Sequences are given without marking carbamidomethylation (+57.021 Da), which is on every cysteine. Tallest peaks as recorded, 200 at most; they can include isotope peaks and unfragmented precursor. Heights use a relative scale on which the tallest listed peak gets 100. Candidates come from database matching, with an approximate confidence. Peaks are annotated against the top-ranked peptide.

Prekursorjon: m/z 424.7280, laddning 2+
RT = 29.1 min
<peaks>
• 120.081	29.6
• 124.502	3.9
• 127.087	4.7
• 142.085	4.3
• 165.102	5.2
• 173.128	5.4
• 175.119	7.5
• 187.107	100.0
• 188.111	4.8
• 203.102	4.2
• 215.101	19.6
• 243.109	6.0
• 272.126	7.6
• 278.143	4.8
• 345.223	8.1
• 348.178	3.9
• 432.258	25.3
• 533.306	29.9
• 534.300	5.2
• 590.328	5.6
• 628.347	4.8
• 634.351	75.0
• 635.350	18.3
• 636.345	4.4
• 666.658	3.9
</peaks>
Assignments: y1+ +R 175.119 | y3+ +IG 345.223 | y4+ +S 432.258 | y5+ +T 533.306 | y6+ +T 634.351 | b2+ +DV 215.101 | a2+ 187.107 | internal TT 203.102 | a2+ 13C 188.111 | y6+ 13C 635.350
Putative peptide: DVTTSIGR (near certain, 99%)
Modified residues: none
Formula: C34H61N11O14
Monoisotopic mass: 847.4399 Da
Error: +1.8 ppm
Share of listed intensity explained: 75%
Backbone bonds with an ion: 5 of 7
From protein: Apolipoprotein B-100 (APOB, P04114)
Position in protein: 3691-3698
Organism: Homo sapiens
Neutral mass: 847.441 Da
Peptide ends: one end was not made by the enzyme
Order not fixed by the main ion series: D1-V2, I6-G7

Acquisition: The material is from Homo sapiens. Experimental condition: material: L-PRF conditioned medium; extract: conditioned medium, 3 kDa ultrafiltration. For digestion, trypsin was used. MS/MS on LTQ Orbitrap Elite, fragmentation by HCD.